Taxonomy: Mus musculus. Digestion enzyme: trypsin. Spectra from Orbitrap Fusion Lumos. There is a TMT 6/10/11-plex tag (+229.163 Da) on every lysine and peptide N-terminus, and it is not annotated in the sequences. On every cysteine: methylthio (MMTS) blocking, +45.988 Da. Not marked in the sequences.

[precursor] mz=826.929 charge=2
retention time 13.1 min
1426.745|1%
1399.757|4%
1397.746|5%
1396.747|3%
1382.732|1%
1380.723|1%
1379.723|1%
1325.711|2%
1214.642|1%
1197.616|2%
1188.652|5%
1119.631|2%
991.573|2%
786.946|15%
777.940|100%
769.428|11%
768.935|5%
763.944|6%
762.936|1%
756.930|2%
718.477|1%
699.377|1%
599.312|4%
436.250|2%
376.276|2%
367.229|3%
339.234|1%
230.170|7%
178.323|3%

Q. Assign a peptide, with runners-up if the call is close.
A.
#1 HS[Phospho]QGSEVSRK | 99%

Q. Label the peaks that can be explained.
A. precursor-H3PO4++ 777.940, tag ion 230.170, y9-H3PO4 1188.652, b1 367.229, b2-H3PO4 436.250, y1 376.276, y8 1119.631, y7 991.573, a1 339.234, y4 718.477

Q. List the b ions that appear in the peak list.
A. b1.